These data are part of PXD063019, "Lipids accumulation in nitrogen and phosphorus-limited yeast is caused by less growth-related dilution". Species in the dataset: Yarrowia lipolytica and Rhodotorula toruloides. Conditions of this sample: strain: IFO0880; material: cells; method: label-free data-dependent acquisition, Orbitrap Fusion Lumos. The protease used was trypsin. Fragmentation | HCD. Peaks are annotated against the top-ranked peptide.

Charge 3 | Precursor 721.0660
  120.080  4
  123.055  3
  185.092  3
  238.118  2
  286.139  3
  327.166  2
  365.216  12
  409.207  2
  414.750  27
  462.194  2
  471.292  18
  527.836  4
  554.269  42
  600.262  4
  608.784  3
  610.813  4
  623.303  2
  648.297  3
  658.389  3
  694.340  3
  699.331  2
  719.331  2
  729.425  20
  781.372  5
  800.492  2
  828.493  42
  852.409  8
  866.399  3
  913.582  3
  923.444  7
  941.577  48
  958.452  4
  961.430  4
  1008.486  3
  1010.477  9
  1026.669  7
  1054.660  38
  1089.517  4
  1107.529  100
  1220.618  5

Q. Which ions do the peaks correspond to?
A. 409.207 is y3 | 623.303 is y5 | 694.340 is y6 | 781.372 is y7 | 852.409 is y8 | 923.444 is y9 | 1010.477 is y10 | 1107.529 is y11 | 554.269 is y11 2+ | 1220.618 is y12 | 610.813 is y12 2+ | 658.389 is b6 | 729.425 is b7 | 365.216 is b7 2+ | 828.493 is b8 | 414.750 is b8 2+ | 941.577 is b9 | 471.292 is b9 2+ | 1054.660 is b10 | 527.836 is b10 2+ | 1089.517 is y11-H2O | 913.582 is a9 | 1026.669 is a10 | 185.092 is PS internal | 286.139 is ADV internal | 327.166 is PSAA internal | 120.080 is F immonium

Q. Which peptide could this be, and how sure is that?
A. RTVSTLAVLIPSAASADVFDK
Match probability: 99%
Likely co-fragmented peptide: GHTAIVEDVAWHNLQEDVFASVGDDR [z=4] - 462.194 is y4 | 648.297 is y6 | 719.331 is y7 | 866.399 is y8